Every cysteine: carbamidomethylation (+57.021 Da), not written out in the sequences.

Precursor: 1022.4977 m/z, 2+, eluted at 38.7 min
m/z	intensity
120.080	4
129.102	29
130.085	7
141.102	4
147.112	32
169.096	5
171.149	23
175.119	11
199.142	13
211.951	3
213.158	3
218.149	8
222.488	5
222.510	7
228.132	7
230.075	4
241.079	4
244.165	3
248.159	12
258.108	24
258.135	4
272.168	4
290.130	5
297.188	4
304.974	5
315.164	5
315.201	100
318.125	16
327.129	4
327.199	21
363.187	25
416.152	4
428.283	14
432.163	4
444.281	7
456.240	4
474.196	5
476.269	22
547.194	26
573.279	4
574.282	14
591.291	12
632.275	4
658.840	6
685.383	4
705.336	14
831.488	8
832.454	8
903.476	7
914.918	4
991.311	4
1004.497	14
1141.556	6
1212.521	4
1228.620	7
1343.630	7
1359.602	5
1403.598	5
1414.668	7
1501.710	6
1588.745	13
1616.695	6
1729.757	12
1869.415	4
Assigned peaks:
120.080  F immonium
129.102  y1-H2O
130.085  y1-NH3
141.102  internal PA-CO
147.112  y1
169.096  internal PA
171.149  a2
199.142  b2
218.149  y2
228.132  internal VQ
258.108  internal QE
297.188  y3-H2O
315.201  y3
327.199  b3
428.283  y4
456.240  b4
685.383  y6
832.454  y7
903.476  y8
914.918  y17-NH3(2+)
1212.521  b12
1228.620  y11
1343.630  y12
1359.602  b13
1414.668  y13
1501.710  y14
1588.745  y15
1616.695  b15
1729.757  b16
Best candidate: VVQESSADSHTAFQELPAK
Chance of being right: 99%
Elemental formula: C88H138N24O32 | Explained intensity: 58% | Bonds covered: 14 of 18 | Species: Mus musculus

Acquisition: The sample comes from Mus musculus. The sample: material: male germ cells; fraction: fraction 1. Proteins were subjected to digestion with trypsin. Data were collected with HCD fragmentation on Q Exactive HF.